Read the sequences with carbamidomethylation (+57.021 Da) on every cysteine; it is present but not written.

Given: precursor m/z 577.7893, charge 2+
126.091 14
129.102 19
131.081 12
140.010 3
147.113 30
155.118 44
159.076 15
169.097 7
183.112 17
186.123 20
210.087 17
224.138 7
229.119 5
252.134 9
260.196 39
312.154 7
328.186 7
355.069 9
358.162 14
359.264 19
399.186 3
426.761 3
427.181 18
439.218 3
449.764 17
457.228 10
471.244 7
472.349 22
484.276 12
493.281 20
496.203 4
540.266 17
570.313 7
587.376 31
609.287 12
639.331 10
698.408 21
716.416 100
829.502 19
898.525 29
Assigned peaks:
147.113	y1 +K
260.196	y2 +L
359.264	y3 +V
472.349	y4 +L
587.376	y5 +D
716.416	y6 +E
829.502	y7 +L
159.076	b2 +AS
129.102	y1-H2O
698.408	y6-H2O
898.525	y8-H3PO4
449.764	y8-H3PO4 2+
493.281	y9-H3PO4 2+
131.081	a2
229.119	internal DL
328.186	internal DLV
358.162	internal LED
457.228	internal EDLV
471.244	internal LEDL
Peptide: ASS[Phospho]LEDLVLK - 99%
Modifications: phosphorylation on S3 | Elemental formula: C47H84N11O20P | Calculated mass: 1153.5632 Da | Mass error: +0.8 ppm | Share of listed intensity explained: 64% | Bonds covered: 8 of 9 | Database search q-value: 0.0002 | Protein: Superkiller complex protein 2 (SKIC2, Q15477) | Precursor neutral mass: 1153.564 Da | Residues whose order the peaks leave open: A1-S2

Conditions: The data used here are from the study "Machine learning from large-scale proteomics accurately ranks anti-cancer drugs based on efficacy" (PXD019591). organism=Homo sapiens. Urea lysis, trypsin digestion, Oasis HLB desalting, TiO2 phosphopeptide enrichment; LC-MS/MS on Dionex UltiMate 3000 with Q Exactive Plus, 60 min gradient, data-dependent HCD acquisition. The sample: material: cancer cell line. The sample was digested using trypsin. Note that the instrument was Q Exactive Plus.